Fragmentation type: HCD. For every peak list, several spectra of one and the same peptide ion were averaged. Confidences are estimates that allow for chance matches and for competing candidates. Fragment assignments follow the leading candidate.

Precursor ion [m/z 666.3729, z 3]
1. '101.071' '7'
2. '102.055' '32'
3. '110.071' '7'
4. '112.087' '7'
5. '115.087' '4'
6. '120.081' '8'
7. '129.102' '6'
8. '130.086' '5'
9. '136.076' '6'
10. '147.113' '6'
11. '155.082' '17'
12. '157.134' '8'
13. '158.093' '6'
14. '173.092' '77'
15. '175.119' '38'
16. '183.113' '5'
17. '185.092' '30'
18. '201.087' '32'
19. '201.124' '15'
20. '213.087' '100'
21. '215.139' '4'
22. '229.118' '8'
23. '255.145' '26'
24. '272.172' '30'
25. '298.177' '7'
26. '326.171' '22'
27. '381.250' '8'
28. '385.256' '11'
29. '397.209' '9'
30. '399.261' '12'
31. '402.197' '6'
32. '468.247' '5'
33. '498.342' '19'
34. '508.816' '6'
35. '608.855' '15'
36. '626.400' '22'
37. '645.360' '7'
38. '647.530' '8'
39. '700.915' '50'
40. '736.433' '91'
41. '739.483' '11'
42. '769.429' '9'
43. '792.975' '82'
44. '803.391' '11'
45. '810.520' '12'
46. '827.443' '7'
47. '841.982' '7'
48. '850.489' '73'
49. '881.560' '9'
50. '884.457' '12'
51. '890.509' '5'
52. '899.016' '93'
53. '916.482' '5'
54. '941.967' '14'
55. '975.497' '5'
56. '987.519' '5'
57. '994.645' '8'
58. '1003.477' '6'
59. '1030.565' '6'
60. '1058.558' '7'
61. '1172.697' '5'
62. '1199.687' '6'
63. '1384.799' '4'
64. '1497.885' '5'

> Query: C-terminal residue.
Arginine, R.

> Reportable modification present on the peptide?
Yes. Modification list: a sodium ion in place of a proton on E10.

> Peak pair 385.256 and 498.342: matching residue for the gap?
Gap of 113.086 observed, consistent with residue mass 113.084 for leucine or isoleucine (L/I).

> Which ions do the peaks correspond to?
175.12,y1
272.17,y2
385.26,y3
498.34,y4
626.40,y5
739.48,y6
810.52,y7
881.56,y8
994.65,y9
608.86,y11++
700.92,y13++
736.43,y14++
792.98,y15++
850.49,y16++
899.02,y17++
201.09,b2
1003.48,b10
158.09,y1-NH3
255.15,y2-NH3
1199.69,y11-NH3
841.98,y16-NH3++
890.51,y17-NH3++
173.09,a2
185.09,PD-CO internal
201.12,DI-CO internal
213.09,PD internal
229.12,DI internal
326.17,PDI internal
397.21,PDIA internal
468.25,PDIAA internal
101.07,immonium Q
102.06,immonium E
112.09,immonium R-NH3

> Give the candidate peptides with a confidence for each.
AEPDIAALAELAALQLLPR + a sodium ion in place of a proton (+21.982 Da) (site open)
How sure: very high, 99%

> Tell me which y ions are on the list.
y1, y2, y3, y4, y5, y6, y7, y8, y9, y11, y13, y14, y15, y16 and y17.